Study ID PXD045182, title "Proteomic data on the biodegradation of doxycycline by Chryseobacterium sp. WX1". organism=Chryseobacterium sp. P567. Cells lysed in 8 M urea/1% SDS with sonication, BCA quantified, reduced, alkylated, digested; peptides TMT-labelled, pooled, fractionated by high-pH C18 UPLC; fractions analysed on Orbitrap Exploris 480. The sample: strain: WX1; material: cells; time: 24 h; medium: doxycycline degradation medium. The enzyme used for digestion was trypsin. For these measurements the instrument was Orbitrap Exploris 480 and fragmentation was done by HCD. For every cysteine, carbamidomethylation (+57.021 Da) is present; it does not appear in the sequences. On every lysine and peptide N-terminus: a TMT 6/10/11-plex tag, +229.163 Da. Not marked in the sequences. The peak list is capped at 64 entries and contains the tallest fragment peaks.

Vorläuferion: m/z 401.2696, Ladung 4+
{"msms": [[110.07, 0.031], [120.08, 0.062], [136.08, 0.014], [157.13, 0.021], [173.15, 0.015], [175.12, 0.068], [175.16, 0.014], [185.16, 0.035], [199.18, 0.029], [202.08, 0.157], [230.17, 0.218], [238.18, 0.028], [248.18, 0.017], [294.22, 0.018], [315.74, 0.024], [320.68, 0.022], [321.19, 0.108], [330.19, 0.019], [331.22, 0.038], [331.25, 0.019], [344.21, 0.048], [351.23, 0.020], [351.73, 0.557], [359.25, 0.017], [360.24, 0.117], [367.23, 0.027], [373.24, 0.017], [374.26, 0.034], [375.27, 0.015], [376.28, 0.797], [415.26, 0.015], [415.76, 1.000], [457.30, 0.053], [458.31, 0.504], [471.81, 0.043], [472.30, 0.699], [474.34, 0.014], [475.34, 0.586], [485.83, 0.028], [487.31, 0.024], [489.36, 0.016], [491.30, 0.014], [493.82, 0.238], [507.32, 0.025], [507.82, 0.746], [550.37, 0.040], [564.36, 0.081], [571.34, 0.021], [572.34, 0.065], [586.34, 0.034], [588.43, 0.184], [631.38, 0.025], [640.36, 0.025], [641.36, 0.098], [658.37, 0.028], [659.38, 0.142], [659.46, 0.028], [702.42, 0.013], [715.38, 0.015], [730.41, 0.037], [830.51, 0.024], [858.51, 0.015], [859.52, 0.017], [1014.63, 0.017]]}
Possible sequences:
- KDQLAIVK (99%)
Mods: only the fixed ones; Calculated mass: 1601.0485 Da; Share of listed intensity explained: 66%; Cleavages seen: 7 of 7; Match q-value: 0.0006; Neutral mass: 1601.049 Da; Order not fixed by the main ion series: none
Labelled peaks:
b3(2+) 415.76
y1 376.28
b5(2+) 507.82
b4(2+) 472.30
y2 475.34
b2(2+) 351.73
cleaved tag 230.17
y3 588.43
b6(2+) 564.36
y2(2+) 238.18
y4 659.46
b3 830.51
b1(2+) 294.22
b5 1014.63
y1-NH3 359.25